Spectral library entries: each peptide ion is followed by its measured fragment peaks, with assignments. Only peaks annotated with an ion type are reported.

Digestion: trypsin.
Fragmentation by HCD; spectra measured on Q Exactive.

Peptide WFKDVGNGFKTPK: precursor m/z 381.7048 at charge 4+
120.081 59 immonium F
129.102 100 y1-H2O
130.086 12 y1-NH3
147.113 14 y1
159.091 28 immonium W
226.155 8 y2-H2O
244.165 22 y2
272.124 2 internal DVG
327.203 3 y3-H2O
339.201 2 y6++
345.213 9 y3
391.197 4 internal FKD
424.732 3 y8++
434.242 3 internal GFKT
445.221 3 b3-NH3
455.301 3 y4-H2O
473.311 4 y4
560.251 4 b4-NH3
677.399 4 y6
831.436 3 y8-NH3
848.462 5 y8
Confidence: confident

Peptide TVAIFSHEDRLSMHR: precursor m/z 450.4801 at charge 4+
120.081 67 immonium F
158.092 10 y1-NH3
173.128 100 a2
175.119 64 y1
183.113 4 b2-H2O
201.123 16 b2
312.177 7 y2
394.192 8 y9+++
400.222 9 y6++
457.734 7 y7++
472.225 4 y11+++
514.263 6 internal EDRL
522.251 9 y8++
530.249 5 y4
582.266 4 y9-NH3++
590.785 10 y9++
625.789 4 y10-NH3++
634.300 24 y10++
698.825 5 y11-H2O++
699.320 7 y11-NH3++
707.835 39 y11++
799.438 4 y6
1026.480 4 y8-NH3
Confidence: confident

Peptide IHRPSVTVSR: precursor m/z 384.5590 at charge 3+
157.096 3 internal PS-CO
157.108 10 y1-H2O
158.092 24 y1-NH3
159.112 2 internal SV-CO
167.080 3 internal PS-H2O
173.128 21 internal VT-CO
175.119 68 y1
183.112 3 internal VT-H2O
185.091 7 internal PS
187.107 5 internal SV
201.123 9 internal VT
223.156 10 a2
245.124 28 y2-NH3
249.144 2 y7+++
251.151 18 b2
262.151 44 y2
294.166 53 internal HR
296.170 6 b5++
343.210 3 y3-H2O
346.864 12 y9+++
361.219 39 y3
373.213 5 y7++
407.251 8 b3
442.258 2 y8-H2O++
442.753 3 y8-NH3++
444.253 7 y4-H2O
445.242 3 y4-NH3
451.263 29 y8++
462.266 72 y4
478.252 9 internal HRPS
510.784 6 y9-H2O++
511.283 9 y9-NH3++
519.793 77 y9++
561.338 11 y5
563.340 6 a5
573.322 8 b5-H2O
591.333 7 b5
630.360 3 y6-H2O
648.367 10 y6
662.407 8 a6
690.402 3 b6
727.403 13 y7-H2O
745.420 100 y7
884.490 3 y8-NH3
Confidence: confident